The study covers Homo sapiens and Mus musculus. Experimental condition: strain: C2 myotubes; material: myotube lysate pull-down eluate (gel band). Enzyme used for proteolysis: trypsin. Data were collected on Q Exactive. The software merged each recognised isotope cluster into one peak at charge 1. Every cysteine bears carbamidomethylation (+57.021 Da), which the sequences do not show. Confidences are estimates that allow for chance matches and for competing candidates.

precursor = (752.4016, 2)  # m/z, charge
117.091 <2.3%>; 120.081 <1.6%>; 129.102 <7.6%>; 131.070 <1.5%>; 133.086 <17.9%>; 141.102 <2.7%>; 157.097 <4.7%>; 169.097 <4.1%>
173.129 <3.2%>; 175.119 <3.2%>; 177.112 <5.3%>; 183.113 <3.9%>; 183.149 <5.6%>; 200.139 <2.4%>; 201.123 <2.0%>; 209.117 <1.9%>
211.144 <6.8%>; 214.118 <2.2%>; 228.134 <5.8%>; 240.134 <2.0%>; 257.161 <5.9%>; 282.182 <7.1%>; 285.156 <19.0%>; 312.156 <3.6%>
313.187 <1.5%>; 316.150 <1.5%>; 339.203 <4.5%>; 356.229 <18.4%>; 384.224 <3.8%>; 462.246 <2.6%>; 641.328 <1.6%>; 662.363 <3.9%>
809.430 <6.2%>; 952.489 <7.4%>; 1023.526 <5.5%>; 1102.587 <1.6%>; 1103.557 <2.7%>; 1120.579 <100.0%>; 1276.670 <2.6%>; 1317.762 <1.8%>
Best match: GVAGVPAE[Methyl]FSIWTR
Chance of being right: 0.90
Chemical formula: C70H106N18O19; Calculated mass: 1502.7882 Da; Precursor mass error: +0.3 ppm; Bonds covered: 10 of 13; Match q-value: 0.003; Order not shown by the fragments: G1-V2, S10-I11, W12-T13
Peak identities: {"y9": 1120.579, "b4": 285.156, "a5": 356.229, "a2": 129.102, "y7": 952.489, "y6": 809.430, "a4": 257.161, "b3": 228.134, "y8": 1023.526, "b2": 157.097, "internal-PA": 169.097, "y5": 662.363, "internal-SI-H2O": 183.113, "b5": 384.224, "internal-PAE[Methyl]": 312.156, "internal-SI-CO": 173.129, "y1": 175.119, "internal-PA-CO": 141.102, "y9-NH3": 1103.557, "y11": 1276.670, "y3": 462.246, "a3": 200.139, "internal-SI": 201.123, "F immonium": 120.081}